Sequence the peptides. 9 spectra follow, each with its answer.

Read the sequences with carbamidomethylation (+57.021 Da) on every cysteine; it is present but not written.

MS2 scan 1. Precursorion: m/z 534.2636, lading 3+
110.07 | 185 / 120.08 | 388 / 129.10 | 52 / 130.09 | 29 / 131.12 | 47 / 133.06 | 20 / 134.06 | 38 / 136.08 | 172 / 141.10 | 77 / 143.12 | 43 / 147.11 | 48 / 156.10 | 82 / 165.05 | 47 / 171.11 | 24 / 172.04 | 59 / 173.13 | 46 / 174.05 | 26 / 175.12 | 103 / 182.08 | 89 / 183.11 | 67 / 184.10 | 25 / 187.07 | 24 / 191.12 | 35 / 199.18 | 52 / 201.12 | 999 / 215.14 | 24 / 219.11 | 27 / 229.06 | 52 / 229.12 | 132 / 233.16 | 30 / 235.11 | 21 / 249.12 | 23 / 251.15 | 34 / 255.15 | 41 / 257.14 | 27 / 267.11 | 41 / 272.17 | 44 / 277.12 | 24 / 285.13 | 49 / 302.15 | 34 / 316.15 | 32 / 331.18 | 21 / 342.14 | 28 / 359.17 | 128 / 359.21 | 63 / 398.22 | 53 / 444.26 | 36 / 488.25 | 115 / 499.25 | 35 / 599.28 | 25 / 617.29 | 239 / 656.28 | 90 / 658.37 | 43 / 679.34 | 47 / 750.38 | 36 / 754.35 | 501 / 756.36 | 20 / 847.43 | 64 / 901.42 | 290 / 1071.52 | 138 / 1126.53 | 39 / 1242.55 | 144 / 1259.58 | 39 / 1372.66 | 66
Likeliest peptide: DVIWGLYHEESPR
Match probability: 0.95
Other candidates: DIVWGLYHEESPR - 0.05
Two adjacent residues could be the other way round.
Fragment annotation, taking the likeliest candidate: 110.07: H immonium | 136.08: Y immonium | 175.12: y1 | 255.15: y2-NH3 | 272.17: y2 | 359.21: y3 | 488.25: y4 | 599.28: y5-H2O | 617.29: y5 | 754.35: y6 | 847.43: b7

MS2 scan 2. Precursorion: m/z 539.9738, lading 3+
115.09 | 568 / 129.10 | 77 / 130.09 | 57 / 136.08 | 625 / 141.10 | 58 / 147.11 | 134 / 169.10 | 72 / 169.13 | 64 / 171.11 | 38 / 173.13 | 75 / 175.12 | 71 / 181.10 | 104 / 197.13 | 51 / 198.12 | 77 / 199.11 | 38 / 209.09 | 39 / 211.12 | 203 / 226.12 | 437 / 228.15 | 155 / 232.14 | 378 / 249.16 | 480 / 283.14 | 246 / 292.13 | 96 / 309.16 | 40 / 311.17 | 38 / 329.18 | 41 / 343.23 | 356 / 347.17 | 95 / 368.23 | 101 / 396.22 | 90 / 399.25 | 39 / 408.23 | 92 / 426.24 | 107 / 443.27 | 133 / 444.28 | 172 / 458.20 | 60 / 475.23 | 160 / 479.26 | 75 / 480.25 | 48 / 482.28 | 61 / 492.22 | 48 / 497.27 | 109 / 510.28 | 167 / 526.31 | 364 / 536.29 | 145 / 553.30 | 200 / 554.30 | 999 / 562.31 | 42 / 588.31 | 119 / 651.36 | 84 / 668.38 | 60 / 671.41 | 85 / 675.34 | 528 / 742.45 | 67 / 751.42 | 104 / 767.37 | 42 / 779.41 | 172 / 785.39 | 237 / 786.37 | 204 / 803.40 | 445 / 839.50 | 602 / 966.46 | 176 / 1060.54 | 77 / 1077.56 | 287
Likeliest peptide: ARPTQPQPANITPVK
Match probability: 0.99
Fragment annotation: 129.10: y1-H2O | 130.09: y1-NH3 | 147.11: y1 | 211.12: b2-NH3 | 228.15: b2 | 283.14: PAN internal | 311.17: NIT-H2O internal | 329.18: NIT internal | 343.23: y3 | 396.22: PANI internal | 408.23: b4-H2O | 426.24: b4 | 444.28: y4 | 497.27: PANIT internal | 526.31: a5 | 536.29: b5-H2O | 554.30: b5 | 651.36: b6 | 671.41: y6 | 742.45: y7 | 751.42: a7 | 779.41: b7 | 839.50: y8

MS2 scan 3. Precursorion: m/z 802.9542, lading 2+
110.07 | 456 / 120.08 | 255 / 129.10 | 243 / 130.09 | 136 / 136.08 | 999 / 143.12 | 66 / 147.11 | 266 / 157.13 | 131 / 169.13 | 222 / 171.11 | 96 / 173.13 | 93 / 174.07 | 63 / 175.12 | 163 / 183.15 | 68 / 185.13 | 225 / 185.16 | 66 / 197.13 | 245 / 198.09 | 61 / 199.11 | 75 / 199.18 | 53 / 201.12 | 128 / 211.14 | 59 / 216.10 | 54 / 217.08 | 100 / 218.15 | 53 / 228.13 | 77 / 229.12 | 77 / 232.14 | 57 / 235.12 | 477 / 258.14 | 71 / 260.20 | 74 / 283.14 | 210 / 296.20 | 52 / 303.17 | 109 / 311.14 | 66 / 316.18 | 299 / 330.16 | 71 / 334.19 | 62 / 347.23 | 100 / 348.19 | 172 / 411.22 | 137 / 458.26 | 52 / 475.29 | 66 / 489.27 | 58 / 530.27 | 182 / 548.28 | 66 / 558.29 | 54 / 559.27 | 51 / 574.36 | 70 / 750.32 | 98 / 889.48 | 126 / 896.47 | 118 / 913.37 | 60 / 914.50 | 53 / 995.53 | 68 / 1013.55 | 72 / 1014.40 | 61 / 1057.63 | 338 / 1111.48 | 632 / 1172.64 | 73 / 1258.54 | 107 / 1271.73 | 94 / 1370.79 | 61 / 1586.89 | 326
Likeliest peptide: HPVVDPLSSVVQSIK
Match probability: 0.99
Fragment annotation: 110.07: H immonium | 129.10: y1-H2O | 130.09: y1-NH3 | 147.11: y1 | 235.12: b2 | 260.20: y2 | 296.20: PVV internal | 316.18: b3-H2O | 334.19: b3 | 347.23: y3 | 411.22: PVVD internal | 458.26: y4-NH3 | 475.29: y4 | 530.27: b5-H2O | 548.28: b5 | 574.36: y5 | 1013.55: b10-H2O | 1057.63: y10 | 1172.64: y11 | 1271.73: y12 | 1370.79: y13

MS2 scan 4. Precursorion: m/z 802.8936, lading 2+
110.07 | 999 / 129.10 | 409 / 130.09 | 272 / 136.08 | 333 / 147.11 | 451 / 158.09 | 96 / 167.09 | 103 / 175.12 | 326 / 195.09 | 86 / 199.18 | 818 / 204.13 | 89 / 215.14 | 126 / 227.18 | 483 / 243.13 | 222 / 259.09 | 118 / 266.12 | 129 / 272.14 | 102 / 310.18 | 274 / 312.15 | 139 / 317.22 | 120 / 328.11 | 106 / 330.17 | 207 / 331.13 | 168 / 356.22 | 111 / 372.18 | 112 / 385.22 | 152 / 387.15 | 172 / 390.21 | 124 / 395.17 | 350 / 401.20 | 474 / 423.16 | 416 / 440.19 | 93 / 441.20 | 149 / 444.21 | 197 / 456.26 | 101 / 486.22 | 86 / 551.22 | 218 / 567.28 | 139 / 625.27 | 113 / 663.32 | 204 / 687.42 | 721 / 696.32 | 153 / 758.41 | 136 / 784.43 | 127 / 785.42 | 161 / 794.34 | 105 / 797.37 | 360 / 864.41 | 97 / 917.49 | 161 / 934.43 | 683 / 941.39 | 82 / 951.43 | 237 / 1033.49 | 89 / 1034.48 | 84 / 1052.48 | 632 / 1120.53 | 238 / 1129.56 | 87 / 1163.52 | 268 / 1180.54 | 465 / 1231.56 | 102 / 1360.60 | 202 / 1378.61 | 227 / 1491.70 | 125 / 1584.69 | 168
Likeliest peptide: ILEESVHTEEQYK
Match probability: 0.99
Fragment annotation: 110.07: H immonium | 129.10: y1-H2O | 130.09: y1-NH3 | 136.08: Y immonium | 147.11: y1 | 199.18: a2 | 215.14: LE-CO internal | 227.18: b2 | 243.13: LE internal | 259.09: EE internal | 310.18: y2 | 356.22: b3 | 372.18: LEE internal | 387.15: EEQ internal | 567.28: y4 | 696.32: y5 | 797.37: y6 | 934.43: y7 | 1033.49: y8 | 1120.53: y9 | 1231.56: y10-H2O | 1360.60: y11-H2O | 1378.61: y11 | 1491.70: y12

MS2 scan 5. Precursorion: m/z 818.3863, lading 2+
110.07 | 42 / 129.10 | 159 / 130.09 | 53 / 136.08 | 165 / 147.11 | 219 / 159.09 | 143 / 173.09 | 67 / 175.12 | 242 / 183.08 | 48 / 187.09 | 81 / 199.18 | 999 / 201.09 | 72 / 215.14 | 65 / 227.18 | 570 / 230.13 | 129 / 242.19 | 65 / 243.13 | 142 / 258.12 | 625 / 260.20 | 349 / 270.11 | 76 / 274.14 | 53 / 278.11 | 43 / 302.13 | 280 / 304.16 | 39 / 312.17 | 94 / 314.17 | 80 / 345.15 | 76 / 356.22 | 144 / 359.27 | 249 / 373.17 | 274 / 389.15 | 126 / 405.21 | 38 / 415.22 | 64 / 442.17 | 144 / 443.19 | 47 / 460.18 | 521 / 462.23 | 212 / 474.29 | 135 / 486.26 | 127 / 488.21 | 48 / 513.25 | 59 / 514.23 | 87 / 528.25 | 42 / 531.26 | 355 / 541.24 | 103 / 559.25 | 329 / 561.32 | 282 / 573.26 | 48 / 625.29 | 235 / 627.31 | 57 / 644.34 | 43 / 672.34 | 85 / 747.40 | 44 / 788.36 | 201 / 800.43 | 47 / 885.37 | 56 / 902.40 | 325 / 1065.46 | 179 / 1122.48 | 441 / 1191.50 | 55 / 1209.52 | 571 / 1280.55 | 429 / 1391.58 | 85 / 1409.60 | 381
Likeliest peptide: LLEASGYNYYGTER
Match probability: 0.99
Fragment annotation: 136.08: Y immonium | 173.09: EA-CO internal | 175.12: y1 | 183.08: EA-H2O internal | 199.18: a2 | 201.09: EA internal | 215.14: LE-CO internal | 227.18: b2 | 243.13: LE internal | 278.11: YN internal | 304.16: y2 | 314.17: LEA internal | 356.22: b3 | 405.21: y3 | 443.19: y7-NH3++ | 462.23: y4 | 625.29: y5 | 788.36: y6 | 885.37: y7-NH3 | 902.40: y7 | 1065.46: y8 | 1122.48: y9 | 1191.50: y10-H2O | 1209.52: y10 | 1280.55: y11 | 1391.58: y12-H2O | 1409.60: y12

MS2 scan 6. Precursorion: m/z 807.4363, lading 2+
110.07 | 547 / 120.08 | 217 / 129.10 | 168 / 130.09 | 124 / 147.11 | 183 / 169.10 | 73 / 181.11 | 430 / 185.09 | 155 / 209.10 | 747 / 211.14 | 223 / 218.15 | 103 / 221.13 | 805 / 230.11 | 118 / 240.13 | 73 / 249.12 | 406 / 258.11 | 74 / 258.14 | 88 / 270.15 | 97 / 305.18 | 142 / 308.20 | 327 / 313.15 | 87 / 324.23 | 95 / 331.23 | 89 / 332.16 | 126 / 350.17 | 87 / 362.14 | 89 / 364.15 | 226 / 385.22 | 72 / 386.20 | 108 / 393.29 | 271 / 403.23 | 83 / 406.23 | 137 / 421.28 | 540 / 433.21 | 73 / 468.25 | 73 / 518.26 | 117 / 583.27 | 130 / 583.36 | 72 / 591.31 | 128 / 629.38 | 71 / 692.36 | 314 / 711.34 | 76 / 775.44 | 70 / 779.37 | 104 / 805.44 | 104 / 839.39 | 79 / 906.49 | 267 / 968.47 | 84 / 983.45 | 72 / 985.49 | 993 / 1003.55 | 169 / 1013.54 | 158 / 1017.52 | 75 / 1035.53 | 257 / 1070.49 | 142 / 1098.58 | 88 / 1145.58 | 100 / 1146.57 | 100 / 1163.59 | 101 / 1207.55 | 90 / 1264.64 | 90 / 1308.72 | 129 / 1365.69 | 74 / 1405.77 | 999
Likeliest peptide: HAPPLIPGEAIDQQK
Match probability: 0.99
Fragment annotation: 110.07: H immonium | 129.10: y1-H2O | 130.09: y1-NH3 | 147.11: y1 | 181.11: a2 | 209.10: b2 | 258.11: GEA internal | 258.14: y2-NH3 | 308.20: PPL internal | 324.23: PLI internal | 385.22: y3-H2O | 386.20: y3-NH3 | 403.23: y3 | 421.28: PPLI internal | 468.25: PGEAI internal | 518.26: y4 | 583.27: PGEAID internal | 629.38: b6 | 968.47: y9-NH3 | 985.49: y9 | 1098.58: y10 | 1308.72: y12 | 1405.77: y13

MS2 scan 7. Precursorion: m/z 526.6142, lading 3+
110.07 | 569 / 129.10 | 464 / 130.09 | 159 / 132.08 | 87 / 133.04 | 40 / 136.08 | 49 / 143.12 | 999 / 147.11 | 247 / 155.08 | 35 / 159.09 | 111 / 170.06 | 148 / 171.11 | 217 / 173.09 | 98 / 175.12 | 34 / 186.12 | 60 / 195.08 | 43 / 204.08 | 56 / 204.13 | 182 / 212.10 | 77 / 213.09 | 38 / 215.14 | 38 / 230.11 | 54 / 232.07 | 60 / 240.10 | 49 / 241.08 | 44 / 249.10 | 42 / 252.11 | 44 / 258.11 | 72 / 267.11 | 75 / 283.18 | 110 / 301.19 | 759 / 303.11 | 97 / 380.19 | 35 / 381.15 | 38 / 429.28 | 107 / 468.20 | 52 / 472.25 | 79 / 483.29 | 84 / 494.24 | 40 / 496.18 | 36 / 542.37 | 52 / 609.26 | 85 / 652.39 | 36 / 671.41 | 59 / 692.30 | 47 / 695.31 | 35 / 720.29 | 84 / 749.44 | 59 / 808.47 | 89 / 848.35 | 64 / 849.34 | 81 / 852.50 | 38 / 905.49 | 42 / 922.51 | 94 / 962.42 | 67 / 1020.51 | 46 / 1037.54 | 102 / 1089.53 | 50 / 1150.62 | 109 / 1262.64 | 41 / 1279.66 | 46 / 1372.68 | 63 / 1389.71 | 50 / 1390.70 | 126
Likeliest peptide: AVQELDNHEIKPGK
Match probability: 0.99
Fragment annotation: 110.07: H immonium | 129.10: y1-H2O | 130.09: y1-NH3 | 143.12: a2 | 147.11: y1 | 155.08: PG internal | 171.11: b2 | 186.12: y2-H2O | 204.13: y2 | 230.11: QE-CO internal | 240.10: QE-H2O internal | 249.10: HE-H2O internal | 252.11: NH internal | 258.11: QE internal | 267.11: HE internal | 283.18: y3-H2O | 301.19: y3 | 380.19: HEI internal | 381.15: NHE internal | 429.28: y4 | 494.24: NHEI internal | 496.18: DNHE internal | 542.37: y5 | 671.41: y6 | 808.47: y7 | 905.49: y8-NH3 | 922.51: y8 | 1020.51: y9-NH3 | 1037.54: y9 | 1150.62: y10 | 1262.64: y11-NH3 | 1279.66: y11 | 1389.71: y12-H2O | 1390.70: y12-NH3

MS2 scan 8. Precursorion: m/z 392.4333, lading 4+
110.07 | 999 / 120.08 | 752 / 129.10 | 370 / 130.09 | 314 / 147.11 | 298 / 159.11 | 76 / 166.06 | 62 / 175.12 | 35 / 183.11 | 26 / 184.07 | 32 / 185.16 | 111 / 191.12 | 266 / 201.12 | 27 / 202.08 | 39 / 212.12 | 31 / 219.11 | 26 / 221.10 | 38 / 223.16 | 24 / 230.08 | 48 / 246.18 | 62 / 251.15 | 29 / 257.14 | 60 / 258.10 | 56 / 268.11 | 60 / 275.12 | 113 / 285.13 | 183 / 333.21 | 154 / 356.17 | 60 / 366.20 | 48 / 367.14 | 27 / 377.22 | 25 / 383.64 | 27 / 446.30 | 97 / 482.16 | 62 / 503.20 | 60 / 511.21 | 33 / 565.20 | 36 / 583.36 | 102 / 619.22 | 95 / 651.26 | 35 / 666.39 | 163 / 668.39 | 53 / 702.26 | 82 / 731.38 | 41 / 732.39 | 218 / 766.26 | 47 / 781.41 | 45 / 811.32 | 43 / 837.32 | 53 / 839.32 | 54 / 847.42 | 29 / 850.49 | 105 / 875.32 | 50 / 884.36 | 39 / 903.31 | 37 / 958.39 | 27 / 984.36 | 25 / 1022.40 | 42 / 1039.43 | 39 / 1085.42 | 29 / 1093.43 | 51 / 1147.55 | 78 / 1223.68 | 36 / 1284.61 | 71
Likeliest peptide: AFHHNDDM[+15.9949]HISVK
Match probability: 0.99
Fragment annotation: 110.07: H immonium | 120.08: F immonium | 129.10: y1-H2O | 130.09: y1-NH3 | 147.11: y1 | 183.11: IS-H2O internal | 191.12: a2 | 201.12: IS internal | 202.08: ND-CO internal | 219.11: b2 | 223.16: HI-CO internal | 230.08: ND internal | 246.18: y2 | 251.15: HI internal | 257.14: FH-CO internal | 275.12: HH internal | 285.13: FH internal | 333.21: y3 | 356.17: b3 | 367.14: HND internal | 446.30: y4 | 482.16: HNDD internal | 583.36: y5 | 666.39: y6-CH4SO | 837.32: b7 | 984.36: b8 | 1147.55: y10-CH4SO | 1284.61: y11-CH4SO

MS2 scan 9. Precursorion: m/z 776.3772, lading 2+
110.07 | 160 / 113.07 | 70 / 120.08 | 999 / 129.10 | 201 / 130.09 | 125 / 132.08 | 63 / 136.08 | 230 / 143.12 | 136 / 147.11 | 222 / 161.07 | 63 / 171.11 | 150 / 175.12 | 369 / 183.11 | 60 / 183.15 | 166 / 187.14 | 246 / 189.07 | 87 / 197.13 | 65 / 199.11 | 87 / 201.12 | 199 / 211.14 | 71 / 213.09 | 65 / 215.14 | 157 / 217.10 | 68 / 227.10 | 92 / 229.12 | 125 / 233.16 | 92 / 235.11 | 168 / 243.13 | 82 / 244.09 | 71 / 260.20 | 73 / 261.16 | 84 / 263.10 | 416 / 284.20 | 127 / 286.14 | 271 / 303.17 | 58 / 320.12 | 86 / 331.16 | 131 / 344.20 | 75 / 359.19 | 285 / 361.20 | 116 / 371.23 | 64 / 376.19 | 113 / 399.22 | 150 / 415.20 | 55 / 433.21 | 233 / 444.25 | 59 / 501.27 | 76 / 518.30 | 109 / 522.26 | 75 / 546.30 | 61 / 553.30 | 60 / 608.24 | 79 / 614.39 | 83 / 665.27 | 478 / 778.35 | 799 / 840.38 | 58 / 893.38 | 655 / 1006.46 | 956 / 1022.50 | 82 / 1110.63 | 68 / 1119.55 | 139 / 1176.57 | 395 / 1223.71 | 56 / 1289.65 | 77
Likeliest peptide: FDLGILDLGSCGER
Match probability: 0.99
Fragment annotation: 120.08: F immonium | 143.12: LG-CO internal | 171.11: LG internal | 175.12: y1 | 201.12: DL-CO internal | 229.12: DL internal | 235.11: a2 | 263.10: b2 | 284.20: LGI internal | 286.14: DLG internal | 376.19: b3 | 399.22: DLGI internal | 415.20: b4-H2O | 433.21: b4 | 518.30: a5 | 546.30: b5 | 608.24: y5 | 665.27: y6 | 778.35: y7 | 893.38: y8 | 1006.46: y9 | 1119.55: y10 | 1176.57: y11 | 1289.65: y12

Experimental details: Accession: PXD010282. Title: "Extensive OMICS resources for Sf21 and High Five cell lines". Organisms in this study: Spodoptera frugiperda and Trichoplusia ni. The protease used was trypsin. Charge deconvolution was applied to those fragments whose charge was readable.